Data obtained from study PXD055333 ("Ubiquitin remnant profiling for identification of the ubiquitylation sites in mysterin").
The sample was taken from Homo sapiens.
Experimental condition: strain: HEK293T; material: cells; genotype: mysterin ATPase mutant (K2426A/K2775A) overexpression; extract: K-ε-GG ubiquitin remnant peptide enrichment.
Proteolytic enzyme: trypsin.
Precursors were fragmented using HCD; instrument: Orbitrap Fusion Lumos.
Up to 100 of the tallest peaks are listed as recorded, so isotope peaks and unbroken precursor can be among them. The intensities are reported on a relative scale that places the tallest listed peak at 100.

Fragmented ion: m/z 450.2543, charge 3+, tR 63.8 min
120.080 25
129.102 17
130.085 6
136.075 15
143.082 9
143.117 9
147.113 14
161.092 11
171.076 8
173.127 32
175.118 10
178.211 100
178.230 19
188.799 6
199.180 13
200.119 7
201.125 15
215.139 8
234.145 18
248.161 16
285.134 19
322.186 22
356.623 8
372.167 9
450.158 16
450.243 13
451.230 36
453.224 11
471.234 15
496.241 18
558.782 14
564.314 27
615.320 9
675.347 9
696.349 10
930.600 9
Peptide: TVK[GG]PLSLFDSK, very high
Formula: C61H101N15O19
Order taken from the database: T1-V2, K3-L7, F8-D9
Interpreted peaks:
| m/z | ion |
|---|---|
| 173.127 | a2 |
| 120.080 | immonium F |
| 234.145 | y2 |
| 496.241 | y4 |
| 129.102 | y1-H2O |
| 201.125 | b2 |
| 147.113 | y1 |
| 130.085 | y1-NH3 |
Likely interfering peptide: HFSVEGQLEFR (3+), giving y1 175.118, b2 285.134, y2 322.186, b3 372.167, y3 451.230, b4 471.234, y4 564.314